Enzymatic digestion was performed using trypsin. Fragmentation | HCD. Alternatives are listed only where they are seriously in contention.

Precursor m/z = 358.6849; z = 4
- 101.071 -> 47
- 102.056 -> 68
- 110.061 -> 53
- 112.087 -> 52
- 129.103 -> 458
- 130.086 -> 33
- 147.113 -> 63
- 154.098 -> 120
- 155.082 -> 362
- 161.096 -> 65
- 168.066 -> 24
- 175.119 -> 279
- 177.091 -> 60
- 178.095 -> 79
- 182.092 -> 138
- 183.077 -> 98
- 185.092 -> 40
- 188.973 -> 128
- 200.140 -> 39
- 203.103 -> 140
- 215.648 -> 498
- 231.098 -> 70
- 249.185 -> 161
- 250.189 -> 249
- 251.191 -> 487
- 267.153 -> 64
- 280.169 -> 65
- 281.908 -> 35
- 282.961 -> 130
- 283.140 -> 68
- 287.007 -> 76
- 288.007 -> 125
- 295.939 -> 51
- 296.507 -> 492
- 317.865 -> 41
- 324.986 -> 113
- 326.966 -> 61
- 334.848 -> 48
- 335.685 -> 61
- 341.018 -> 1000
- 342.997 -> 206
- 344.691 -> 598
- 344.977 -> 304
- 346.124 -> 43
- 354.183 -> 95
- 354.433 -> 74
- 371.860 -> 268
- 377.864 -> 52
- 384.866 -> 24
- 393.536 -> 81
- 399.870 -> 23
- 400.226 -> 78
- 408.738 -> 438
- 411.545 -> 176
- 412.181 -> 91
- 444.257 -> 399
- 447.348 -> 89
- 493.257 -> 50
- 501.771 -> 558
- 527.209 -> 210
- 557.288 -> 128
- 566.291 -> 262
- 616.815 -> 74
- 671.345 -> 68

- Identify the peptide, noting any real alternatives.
  QATEN[+0.9840]AKEEVRR
Match confidence: almost certain, 99%

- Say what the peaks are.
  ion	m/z
a1	101.07
imm E	102.06
imm R-17	112.09
y1	175.12
b2-18	182.09
b2-17	183.08
AK internal	200.14
TE-28 internal	203.10
y3^2	215.65
TE internal	231.10
y4^2	280.17
b3-18	283.14
y7^3	296.51
y8^3	334.85
y5-18^2	335.69
y5^2	344.69
TEN[+0.9840] internal	346.12
prec-18^4	354.18
prec-18^4 M+1	354.43
y9^3	377.86
y6-17^2	400.23
y6^2	408.74
y10^3	411.55
b4-18	412.18
y7^2	444.26
y8-17^2	493.26
y8^2	501.77
b5-18	527.21
y9-18^2	557.29
y9^2	566.29
y10^2	616.82
y5-17	671.35